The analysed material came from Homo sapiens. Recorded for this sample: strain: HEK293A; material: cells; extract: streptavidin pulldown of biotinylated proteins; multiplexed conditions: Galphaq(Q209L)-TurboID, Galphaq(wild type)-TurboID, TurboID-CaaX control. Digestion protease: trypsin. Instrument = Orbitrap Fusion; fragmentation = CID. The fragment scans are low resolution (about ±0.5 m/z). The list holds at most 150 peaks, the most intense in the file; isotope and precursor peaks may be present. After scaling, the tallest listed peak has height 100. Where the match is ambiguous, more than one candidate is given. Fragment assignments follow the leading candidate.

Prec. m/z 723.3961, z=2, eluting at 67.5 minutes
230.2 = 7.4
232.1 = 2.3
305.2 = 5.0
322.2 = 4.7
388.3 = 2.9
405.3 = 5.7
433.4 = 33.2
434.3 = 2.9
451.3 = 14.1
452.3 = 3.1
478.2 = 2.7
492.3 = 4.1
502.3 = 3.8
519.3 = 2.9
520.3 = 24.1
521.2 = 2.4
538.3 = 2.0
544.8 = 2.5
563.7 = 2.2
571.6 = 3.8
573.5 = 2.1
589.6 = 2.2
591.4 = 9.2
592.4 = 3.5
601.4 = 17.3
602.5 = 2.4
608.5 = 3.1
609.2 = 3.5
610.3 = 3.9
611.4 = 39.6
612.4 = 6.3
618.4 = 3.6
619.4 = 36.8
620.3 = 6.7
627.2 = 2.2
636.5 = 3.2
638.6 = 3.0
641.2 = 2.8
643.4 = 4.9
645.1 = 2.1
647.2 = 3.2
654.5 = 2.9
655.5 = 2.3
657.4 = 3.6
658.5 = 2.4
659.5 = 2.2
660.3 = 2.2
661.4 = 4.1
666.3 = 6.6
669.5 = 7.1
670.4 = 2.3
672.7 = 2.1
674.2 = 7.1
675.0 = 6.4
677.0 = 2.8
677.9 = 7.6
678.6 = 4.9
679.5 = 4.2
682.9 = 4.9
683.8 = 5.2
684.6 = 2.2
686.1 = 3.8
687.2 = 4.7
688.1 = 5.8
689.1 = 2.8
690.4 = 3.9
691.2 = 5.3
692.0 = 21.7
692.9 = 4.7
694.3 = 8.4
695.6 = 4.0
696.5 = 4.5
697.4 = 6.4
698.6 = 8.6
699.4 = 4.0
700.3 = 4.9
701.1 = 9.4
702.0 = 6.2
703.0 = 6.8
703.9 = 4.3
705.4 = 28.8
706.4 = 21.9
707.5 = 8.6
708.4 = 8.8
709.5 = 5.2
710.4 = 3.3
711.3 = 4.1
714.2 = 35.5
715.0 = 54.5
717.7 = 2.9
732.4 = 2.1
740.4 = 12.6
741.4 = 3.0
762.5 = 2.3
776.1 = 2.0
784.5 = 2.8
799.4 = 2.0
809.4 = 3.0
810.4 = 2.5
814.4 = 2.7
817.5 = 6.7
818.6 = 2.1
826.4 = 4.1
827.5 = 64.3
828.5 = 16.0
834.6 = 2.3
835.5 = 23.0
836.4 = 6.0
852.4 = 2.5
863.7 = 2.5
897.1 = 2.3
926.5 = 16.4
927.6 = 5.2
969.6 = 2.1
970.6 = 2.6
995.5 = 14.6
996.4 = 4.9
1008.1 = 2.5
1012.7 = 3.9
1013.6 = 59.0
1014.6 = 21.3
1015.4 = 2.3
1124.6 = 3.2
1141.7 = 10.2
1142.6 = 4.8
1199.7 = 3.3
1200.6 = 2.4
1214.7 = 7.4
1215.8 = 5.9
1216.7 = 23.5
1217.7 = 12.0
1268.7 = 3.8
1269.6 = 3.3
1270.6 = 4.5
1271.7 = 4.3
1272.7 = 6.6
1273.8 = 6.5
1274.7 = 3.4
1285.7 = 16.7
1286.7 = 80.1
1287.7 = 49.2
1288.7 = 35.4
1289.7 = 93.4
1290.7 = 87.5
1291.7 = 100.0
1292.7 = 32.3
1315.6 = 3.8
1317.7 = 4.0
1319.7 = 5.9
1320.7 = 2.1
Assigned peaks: y1+ +K(+304.21) = 451.3, y2+ +C(+57.02) = 611.4, y3+ +E = 740.4, y4+ +S = 827.5, y5+ +V = 926.5, y6+ +S = 1013.6, b1+ +(+304.21)-Q = 433.4, b2+ +S = 520.3, b3+ +V = 619.4, b5+ +SE = 835.5, b6+ +C(+57.02) = 995.5, b2-H2O+ = 502.3, b3-H2O+ = 601.4, b5-H2O+ = 817.5, a2+ = 492.3, a3+ = 591.4, precursor-H2O++ = 714.2, y1+ 13C = 452.3, b2+ 13C = 521.2, y2+ 13C = 612.4, b3+ 13C = 620.3, y3+ 13C = 741.4, b5-H2O+ 13C = 818.6, y4+ 13C = 828.5, b5+ 13C = 836.4, y5+ 13C = 927.6, b6+ 13C = 996.4, y6+ 13C = 1014.6
Candidate: (+304.21)-QSVSEC(+57.02)K(+304.21) (prob. 0.99)
Modified residues: a TMTpro tag on the N-terminus, carbamidomethylation on C6 and a TMTpro tag on K7
Error: -4.5 ppm
Intensity explained: 31%
Bond coverage: 6 of 6
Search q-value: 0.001
Organism: Homo sapiens
Order taken from the database: none